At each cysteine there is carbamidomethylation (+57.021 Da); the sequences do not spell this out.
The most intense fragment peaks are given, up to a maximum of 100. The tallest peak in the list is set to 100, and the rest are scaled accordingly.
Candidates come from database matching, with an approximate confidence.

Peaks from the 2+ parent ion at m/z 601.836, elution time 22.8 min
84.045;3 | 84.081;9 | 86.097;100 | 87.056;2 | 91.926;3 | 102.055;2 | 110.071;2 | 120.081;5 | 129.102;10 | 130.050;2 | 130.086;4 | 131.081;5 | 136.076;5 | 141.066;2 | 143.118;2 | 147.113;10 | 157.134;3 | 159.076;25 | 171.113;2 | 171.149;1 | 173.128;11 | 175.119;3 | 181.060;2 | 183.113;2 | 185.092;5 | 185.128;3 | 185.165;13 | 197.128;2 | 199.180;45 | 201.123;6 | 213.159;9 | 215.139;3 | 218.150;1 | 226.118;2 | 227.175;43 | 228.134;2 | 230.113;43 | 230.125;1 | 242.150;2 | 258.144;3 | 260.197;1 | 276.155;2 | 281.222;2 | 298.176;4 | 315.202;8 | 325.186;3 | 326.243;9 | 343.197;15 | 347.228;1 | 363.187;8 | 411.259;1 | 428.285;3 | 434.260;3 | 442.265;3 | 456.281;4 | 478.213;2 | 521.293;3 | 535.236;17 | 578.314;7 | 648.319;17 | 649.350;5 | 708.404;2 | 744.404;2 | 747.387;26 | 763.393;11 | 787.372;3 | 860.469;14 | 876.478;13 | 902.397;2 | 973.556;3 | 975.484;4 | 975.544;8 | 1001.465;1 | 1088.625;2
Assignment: TGALIVIGDSEK (confidence 0.99)
Modifications: none; Calculated monoisotopic mass: 1201.6554 Da; From protein: DNA integrity scanning protein DisA (disA, A3DGC7); Protein positions: 37-48; Species: Acetivibrio thermocellus; Stretches of unproven order: T1-G2
Marked peaks: y1 (147.113), y2 (276.155), y3 (363.187), y4 (478.213), y5 (535.236), y6 (648.319), y7 (747.387), y8 (860.469), y9 (973.556), b2 (159.076), b3 (230.113), b4 (343.197), b5 (456.281), y1-H2O (129.102), y1-NH3 (130.086), y2-H2O (258.144), b2-H2O (141.066), b4-H2O (325.186), a2 (131.081), a4 (315.202), a5 (428.285), int(IG-CO) (143.118), int(AL-CO) (157.134), int(IG) (171.113), int(AL) (185.128), int(IV-CO) (185.165), int(LI-CO) (199.180), int(IV) (213.159), int(LI) (227.175), int(GAL) (242.150), int(LIV) (326.243), immonium E-H2O (84.045), immonium K-NH3 (84.081), immonium L/I (86.097), immonium E (102.055)

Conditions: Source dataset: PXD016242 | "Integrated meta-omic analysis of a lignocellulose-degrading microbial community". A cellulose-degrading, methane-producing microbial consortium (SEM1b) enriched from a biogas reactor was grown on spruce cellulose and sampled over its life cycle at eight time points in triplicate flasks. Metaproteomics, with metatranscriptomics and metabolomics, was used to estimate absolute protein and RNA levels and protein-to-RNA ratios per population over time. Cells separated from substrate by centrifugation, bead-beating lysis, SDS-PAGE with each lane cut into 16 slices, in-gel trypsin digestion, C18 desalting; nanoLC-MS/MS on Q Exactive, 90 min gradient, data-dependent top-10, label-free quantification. Sample conditions: organism: SEM1b microbial consortium (Ruminiclostridium thermocellum, Coprothermobacter proteolyticus, Methanothermobacter thermautotrophicus and others); material: cells from culture; medium: spruce cellulose medium; time: 13 h. Proteins were proteolysed with trypsin. The fragmentation method was HCD, and the measurements were made on Q Exactive.